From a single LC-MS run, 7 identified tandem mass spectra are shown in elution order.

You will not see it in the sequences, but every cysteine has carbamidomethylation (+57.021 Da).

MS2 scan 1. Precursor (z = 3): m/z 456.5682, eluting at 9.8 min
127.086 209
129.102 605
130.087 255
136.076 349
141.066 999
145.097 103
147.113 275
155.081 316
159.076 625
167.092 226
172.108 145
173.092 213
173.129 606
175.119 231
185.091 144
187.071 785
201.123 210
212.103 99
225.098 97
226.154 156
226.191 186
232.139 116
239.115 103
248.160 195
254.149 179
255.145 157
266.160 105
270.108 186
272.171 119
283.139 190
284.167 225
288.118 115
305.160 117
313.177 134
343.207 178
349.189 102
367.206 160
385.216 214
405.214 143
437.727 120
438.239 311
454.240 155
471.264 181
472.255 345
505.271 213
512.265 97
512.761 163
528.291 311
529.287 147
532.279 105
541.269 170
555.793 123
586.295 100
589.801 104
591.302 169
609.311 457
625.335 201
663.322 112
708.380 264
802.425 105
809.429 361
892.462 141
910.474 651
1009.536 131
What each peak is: 147.113 [y1 +K]; 248.160 [y2 +T]; 385.216 [y3 +H]; 472.255 [y4 +S]; 609.311 [y5 +H]; 305.160 [y5 2+]; 708.380 [y6 +V]; 809.429 [y7 +T]; 405.214 [y7 2+]; 910.474 [y8 +T]; 1009.536 [y9 +V]; 505.271 [y9 2+]; 555.793 [y10 2+ +T]; 187.071 [b2 +AD]; 129.102 [y1-H2O]; 130.087 [y1-NH3]; 367.206 [y3-H2O]; 454.240 [y4-H2O]; 591.302 [y5-H2O]; 892.462 [y8-H2O]; 541.269 [b6-H2O]; 159.076 [a2]; 145.097 [internal AT-CO]; 155.081 [internal AT-H2O]; 173.092 [internal AT]; 173.129 [internal TV-CO]; 201.123 [internal TV]; 225.098 [internal HS]; 239.115 [internal HT]; 270.108 [internal DAT-H2O]; 288.118 [internal DAT]
Leading candidate: ADATVTTVHSHTK, 0.99

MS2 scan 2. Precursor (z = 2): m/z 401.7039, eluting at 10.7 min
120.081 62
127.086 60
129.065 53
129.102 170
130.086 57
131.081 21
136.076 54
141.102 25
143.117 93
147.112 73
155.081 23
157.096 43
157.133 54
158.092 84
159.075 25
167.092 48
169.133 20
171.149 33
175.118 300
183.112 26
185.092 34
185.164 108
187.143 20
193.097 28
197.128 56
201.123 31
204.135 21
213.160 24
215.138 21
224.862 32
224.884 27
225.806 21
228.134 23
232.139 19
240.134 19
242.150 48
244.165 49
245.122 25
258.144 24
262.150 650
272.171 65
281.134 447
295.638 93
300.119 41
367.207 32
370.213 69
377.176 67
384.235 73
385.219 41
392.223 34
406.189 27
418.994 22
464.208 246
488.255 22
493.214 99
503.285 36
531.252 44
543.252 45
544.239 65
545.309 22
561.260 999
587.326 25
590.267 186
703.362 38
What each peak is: 175.118 [y1 +R]; 262.150 [y2 +S]; 377.176 [y3 +D]; 464.208 [y4 +S]; 561.260 [y5 +P]; 281.134 [y5 2+]; 129.065 [b2 +GA]; 242.150 [b3 +I]; 158.092 [y1-NH3]; 245.122 [y2-NH3]; 543.252 [y5-H2O]; 544.239 [y5-NH3]; 157.096 [internal PS-CO]; 185.092 [internal PS]; 300.119 [internal PSD]
Leading candidate: GAIPSDSR, 0.90

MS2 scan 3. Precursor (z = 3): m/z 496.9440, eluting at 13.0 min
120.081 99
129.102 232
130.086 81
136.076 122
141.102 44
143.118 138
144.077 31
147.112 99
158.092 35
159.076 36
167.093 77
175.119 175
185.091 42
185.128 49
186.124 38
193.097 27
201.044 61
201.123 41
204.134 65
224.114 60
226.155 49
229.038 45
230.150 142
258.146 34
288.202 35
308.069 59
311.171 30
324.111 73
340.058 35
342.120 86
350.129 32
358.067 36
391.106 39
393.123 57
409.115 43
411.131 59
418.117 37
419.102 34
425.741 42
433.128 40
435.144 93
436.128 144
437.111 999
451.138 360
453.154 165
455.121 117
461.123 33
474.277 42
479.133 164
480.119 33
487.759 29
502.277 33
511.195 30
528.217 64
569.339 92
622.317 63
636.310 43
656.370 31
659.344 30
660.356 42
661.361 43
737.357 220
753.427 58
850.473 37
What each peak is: 175.119 [y1 +R]; 288.202 [y2 +L]; 569.339 [y5 +PSP]; 656.370 [y6 +S]; 753.427 [y7 +P]; 850.473 [y8 +P]; 425.741 [y8 2+]; 158.092 [y1-NH3]; 622.317 [b6-NH3]; 311.171 [b6-H2O 2+]
Leading candidate: QTSPKPPPSPSPLR, 0.90

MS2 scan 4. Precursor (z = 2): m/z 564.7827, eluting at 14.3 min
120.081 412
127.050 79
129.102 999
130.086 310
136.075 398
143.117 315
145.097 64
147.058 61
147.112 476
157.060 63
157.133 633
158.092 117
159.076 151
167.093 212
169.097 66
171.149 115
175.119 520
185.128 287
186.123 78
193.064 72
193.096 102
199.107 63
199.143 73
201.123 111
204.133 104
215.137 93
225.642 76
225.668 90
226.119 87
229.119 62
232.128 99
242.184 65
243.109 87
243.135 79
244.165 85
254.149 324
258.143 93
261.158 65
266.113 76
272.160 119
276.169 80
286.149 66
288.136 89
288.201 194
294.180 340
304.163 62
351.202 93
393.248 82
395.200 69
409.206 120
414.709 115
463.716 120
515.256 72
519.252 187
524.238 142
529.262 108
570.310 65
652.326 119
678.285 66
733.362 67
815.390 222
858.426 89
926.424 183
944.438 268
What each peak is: 147.112 [y1 +K]; 409.206 [y3 +FD]; 524.238 [y4 +D]; 652.326 [y5 +K]; 815.390 [y6 +Y]; 944.438 [y7 +E]; 529.262 [y8 2+ +L]; 185.128 [b2 +AL]; 129.102 [y1-H2O]; 130.086 [y1-NH3]; 926.424 [y7-H2O]; 463.716 [y7-H2O 2+]; 157.133 [a2]; 120.081 [imm F]; 136.075 [imm Y]
Leading candidate: ALEYKDFDK, 0.98

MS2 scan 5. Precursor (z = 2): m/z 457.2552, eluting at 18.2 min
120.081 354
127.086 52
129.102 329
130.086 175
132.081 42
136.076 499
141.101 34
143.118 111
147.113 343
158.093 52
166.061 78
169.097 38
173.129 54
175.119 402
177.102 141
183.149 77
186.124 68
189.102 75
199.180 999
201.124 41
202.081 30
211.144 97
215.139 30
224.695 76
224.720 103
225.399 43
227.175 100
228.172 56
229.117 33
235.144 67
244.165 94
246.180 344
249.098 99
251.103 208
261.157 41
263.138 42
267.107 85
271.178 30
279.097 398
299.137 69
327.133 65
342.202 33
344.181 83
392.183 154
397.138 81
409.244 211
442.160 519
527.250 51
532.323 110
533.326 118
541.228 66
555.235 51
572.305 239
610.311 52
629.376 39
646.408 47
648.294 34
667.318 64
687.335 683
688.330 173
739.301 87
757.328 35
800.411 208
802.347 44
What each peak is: 147.113 [y1 +K]; 246.180 [y2 +V]; 409.244 [y3 +Y]; 572.305 [y4 +Y]; 687.335 [y5 +D]; 800.411 [y6 +I]; 227.175 [b2 +LI]; 342.202 [b3 +D]; 129.102 [y1-H2O]; 130.086 [y1-NH3]; 228.172 [y2-H2O]; 199.180 [a2]; 201.124 [internal ID-CO]; 229.117 [internal ID]; 235.144 [internal YV-CO]; 251.103 [internal DY-CO]; 263.138 [internal YV]; 279.097 [internal DY]; 299.137 [internal YY-CO]; 327.133 [internal YY]; 392.183 [internal IDY]; 442.160 [internal DYY]; 541.228 [internal DYYV]; 136.076 [imm Y]
Leading candidate: LIDYYVK, 0.99

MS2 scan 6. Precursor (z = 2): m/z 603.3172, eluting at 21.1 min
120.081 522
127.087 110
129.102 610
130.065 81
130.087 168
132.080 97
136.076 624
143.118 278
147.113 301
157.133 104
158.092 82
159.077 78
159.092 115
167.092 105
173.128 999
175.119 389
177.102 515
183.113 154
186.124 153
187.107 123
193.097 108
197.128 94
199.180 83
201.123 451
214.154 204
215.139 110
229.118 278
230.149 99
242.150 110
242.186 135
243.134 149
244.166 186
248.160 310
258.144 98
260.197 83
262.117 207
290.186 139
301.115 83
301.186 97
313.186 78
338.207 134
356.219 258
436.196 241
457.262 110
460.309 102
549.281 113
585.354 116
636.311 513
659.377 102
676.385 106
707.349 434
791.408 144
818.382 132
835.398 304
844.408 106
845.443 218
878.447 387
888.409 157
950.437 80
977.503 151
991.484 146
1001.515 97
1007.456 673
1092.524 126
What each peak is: 147.113 [y1 +K]; 260.197 [y2 +L]; 460.309 [y4 +SL]; 676.385 [y6 +SE]; 791.408 [y7 +D]; 878.447 [y8 +S]; 977.503 [y9 +V]; 1092.524 [y10 +D]; 229.118 [b2 +LD]; 129.102 [y1-H2O]; 130.087 [y1-NH3]; 242.186 [y2-H2O]; 201.123 [a2]
Leading candidate: LDVSDSESLLK, 0.99

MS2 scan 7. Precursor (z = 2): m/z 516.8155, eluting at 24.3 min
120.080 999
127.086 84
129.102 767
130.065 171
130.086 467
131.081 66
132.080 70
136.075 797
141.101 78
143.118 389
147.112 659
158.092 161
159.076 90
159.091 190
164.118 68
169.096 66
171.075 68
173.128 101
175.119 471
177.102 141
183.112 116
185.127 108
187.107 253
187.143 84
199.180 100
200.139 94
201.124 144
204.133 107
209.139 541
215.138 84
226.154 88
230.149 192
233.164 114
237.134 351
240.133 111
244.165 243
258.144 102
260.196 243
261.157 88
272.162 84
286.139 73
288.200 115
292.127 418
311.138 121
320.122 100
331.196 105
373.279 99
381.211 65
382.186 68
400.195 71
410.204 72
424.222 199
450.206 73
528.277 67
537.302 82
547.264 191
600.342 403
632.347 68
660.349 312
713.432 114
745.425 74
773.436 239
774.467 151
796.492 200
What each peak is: 147.112 [y1 +K]; 260.196 [y2 +L]; 373.279 [y3 +L]; 796.492 [y6 +YFL]; 237.134 [b2 +HV]; 400.195 [b3 +Y]; 547.264 [b4 +F]; 660.349 [b5 +L]; 773.436 [b6 +L]; 129.102 [y1-H2O]; 130.086 [y1-NH3]; 382.186 [b3-H2O]; 209.139 [a2]; 233.164 [internal FL-CO]; 261.157 [internal FL]; 311.138 [internal YF]; 410.204 [internal VYF]; 424.222 [internal YFL]; 537.302 [internal YFLL]; 120.080 [imm F]; 136.075 [imm Y]
Leading candidate: HVYFLLLK, 0.99

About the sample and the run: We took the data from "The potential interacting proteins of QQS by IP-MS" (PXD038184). Source organism: Arabidopsis thaliana. Sample details: material: anthers; time: flower stage 12-15; extract: immunoprecipitate. Digestion enzyme: trypsin. The spectra come from LTQ, and fragmentation was by HCD.